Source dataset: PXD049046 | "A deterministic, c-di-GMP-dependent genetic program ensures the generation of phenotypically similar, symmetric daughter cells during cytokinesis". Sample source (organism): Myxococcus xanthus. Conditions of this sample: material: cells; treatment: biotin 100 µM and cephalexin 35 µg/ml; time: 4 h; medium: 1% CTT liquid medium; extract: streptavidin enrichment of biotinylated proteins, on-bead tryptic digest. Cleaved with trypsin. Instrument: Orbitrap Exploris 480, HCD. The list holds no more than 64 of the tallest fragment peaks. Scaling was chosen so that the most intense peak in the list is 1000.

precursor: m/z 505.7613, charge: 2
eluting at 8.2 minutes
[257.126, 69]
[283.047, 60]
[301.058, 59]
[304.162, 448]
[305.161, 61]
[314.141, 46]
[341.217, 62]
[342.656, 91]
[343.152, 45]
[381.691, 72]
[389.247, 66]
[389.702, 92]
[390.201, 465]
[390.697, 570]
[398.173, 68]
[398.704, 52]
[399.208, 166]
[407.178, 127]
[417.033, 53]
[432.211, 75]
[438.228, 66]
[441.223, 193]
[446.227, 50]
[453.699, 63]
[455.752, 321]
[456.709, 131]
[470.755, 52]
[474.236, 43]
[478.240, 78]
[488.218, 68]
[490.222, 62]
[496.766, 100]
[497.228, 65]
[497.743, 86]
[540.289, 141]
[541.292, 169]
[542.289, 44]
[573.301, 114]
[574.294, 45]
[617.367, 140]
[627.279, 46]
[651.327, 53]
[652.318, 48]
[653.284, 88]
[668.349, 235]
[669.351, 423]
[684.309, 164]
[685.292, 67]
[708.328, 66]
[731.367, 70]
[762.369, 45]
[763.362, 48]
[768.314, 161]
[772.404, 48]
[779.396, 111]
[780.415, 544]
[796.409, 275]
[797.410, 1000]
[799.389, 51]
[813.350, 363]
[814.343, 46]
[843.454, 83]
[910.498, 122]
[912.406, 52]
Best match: TEYIDNKK, 0.90
Modifications: none
Error: +0.0 ppm
Share of listed intensity explained: 9%
Bonds covered: 3 of 7
Neutral mass: 1009.508 Da
Peak assignments: y6 = 780.415, y5 = 617.367, y3 = 389.247, y7-H2O²⁺ = 446.227